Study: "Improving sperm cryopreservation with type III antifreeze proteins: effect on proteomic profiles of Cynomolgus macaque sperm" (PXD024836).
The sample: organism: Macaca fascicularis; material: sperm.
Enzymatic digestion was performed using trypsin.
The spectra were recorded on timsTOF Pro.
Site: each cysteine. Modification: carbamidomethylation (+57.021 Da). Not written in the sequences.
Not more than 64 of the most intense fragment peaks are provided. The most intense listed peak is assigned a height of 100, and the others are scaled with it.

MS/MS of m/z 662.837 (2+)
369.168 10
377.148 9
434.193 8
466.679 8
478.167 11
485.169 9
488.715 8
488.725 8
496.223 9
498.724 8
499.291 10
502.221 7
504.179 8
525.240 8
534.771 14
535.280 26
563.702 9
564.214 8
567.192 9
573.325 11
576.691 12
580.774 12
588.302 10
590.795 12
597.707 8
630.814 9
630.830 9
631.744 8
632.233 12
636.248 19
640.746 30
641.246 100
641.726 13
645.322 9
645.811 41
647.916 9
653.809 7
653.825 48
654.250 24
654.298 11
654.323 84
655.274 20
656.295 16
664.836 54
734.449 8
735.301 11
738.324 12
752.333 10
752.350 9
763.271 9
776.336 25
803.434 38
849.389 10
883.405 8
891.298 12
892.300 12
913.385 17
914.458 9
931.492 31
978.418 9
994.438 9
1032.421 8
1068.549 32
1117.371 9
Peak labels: 573.325: y_5+, 803.434: y_7+ +MV, 931.492: y_8+ +Q, 1068.549: y_9+ +H, 994.438: b_8+, 914.458: y_8-NH3+, 377.148: b_3-NH3+, 636.248: b_5-NH3+, 488.715: b_8-H2O++, 580.774: b_10-H2O++, 653.825: p-H2O++, 654.323: p-NH3++
Assignment: QQHQMVNQALK
Conf.: firm
Elemental formula: C55H93N19O17S
Calculated mass: 1323.6718 Da
Share of listed intensity explained: 29%
Bond coverage: 5 of 10
Observed mass: 1323.659 Da
Specificity: one end was not made by the enzyme